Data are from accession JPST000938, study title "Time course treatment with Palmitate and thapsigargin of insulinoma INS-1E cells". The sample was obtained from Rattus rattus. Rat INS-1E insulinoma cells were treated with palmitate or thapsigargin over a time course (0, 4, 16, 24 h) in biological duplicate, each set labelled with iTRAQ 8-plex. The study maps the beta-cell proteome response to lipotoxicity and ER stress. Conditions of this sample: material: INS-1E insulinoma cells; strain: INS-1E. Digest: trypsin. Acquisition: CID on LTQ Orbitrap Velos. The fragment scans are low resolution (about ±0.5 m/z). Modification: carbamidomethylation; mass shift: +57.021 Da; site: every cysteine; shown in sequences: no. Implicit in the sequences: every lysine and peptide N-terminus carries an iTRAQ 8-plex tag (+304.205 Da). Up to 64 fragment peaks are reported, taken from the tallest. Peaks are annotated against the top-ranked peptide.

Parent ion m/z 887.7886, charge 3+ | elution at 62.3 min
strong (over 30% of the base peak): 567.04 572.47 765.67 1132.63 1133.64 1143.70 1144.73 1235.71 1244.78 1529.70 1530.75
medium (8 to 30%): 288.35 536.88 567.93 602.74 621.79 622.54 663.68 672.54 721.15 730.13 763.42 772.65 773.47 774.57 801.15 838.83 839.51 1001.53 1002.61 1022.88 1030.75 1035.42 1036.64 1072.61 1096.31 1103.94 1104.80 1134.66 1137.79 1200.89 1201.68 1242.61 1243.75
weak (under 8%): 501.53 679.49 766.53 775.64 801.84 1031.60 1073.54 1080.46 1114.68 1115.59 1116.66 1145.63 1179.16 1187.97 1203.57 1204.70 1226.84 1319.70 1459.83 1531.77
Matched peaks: 288.35 [y2 +LR], 1035.42 [y8], 1132.63 [y9 +P], 567.04 [y9++], 1203.57 [y10 +A], 602.74 [y10++], 1001.53 [b6], 1072.61 [b7 +A], 536.88 [b7++], 572.47 [b8++ +A], 1242.61 [b9 +V], 672.54 [b10++ +T], 730.13 [b11++ +D], 1529.70 [b12 +A], 765.67 [b12++], 1080.46 [b17++], 1114.68 [y9-H2O], 763.42 [b4-H2O], 721.15 [b11-H2O++], 1143.70 [y20++ or b8], 1002.61 [b6 iso1], 1073.54 [b7 iso1], 1530.75 [b12 iso1]
Proposed peptide: ALYEGYAAVTDAPPECFLTLR (confidence 0.90)
Chemical formula: C114[13C]7H185N28[15N]O36S
Calculated mass: 2660.3463 Da
Mass error: -0.9 ppm
Share of listed intensity explained: 44%
Residues the ladder does not order: A1-Y6, P14-F17, L18-T19, L20-R21